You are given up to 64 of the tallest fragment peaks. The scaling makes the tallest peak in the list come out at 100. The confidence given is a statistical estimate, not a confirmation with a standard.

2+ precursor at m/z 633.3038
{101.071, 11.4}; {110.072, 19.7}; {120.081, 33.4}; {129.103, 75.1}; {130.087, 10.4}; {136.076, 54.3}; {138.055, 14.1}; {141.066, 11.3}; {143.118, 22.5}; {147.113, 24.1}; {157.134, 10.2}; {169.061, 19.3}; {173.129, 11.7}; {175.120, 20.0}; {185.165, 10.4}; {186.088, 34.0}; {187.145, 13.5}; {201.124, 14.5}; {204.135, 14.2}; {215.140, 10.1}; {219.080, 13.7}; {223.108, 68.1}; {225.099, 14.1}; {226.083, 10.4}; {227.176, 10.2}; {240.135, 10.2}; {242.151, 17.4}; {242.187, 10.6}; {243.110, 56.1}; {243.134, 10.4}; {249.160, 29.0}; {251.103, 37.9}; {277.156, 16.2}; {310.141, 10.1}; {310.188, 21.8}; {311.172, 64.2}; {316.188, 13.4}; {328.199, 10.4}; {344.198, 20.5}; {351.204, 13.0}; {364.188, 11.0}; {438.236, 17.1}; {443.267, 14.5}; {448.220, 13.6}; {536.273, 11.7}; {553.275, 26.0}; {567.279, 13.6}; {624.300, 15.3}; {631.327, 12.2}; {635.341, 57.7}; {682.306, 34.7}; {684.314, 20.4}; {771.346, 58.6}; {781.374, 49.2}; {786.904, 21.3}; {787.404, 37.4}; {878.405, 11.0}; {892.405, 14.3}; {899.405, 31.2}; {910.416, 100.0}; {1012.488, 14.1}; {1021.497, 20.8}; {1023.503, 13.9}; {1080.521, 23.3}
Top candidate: ANGIEVDESFGK
Confidence: secure
Molecular formula: C54H84N14O21
Precursor mass error: -0.4 ppm
Backbone bonds with an ion: 10 of 11
Neutral mass: 1264.593 Da
Stretches of unproven order: A1-N2
Fragment ions: y(8) = 910.416 | y(1)-H2O = 129.103 | b(3) = 243.110 | y(7) = 781.374 | y(6) = 682.306 | b(2) = 186.088 | immonium F = 120.081 | y(1) = 147.113 | y(10) = 1080.521 | b(2)-NH3 = 169.061 | y(4) = 438.236 | parent-H2O^2 = 624.300 | y(8)-H2O = 892.405 | y(2) = 204.135 | b(3)-H2O = 225.099 | y(9) = 1023.503 | y(5) = 567.279 | y(3) = 351.204 | y(1)-NH3 = 130.087 | b(3)-NH3 = 226.083
Probable second peptide in the scan: SYLQSMGYSAR, 2+, precursor 631.80. Ions: y(1) = 175.120 | b(2) = 251.103 | b(3) = 364.188 | y(5) = 553.275 | y(6) = 684.314 | y(7) = 771.346 | y(8) = 899.405 | y(9) = 1012.488

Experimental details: Conditions of this sample: organism: mouse cecal microbiota; treatment: 100% U-13C glucose labelling; medium: deoxygenated M9 medium with 0.3 g/L sodium thioglycolate; setting: anaerobic incubation. The peptides come from proteins digested with trypsin. Fragmentation was carried out by HCD, with Orbitrap Fusion Lumos as the instrument.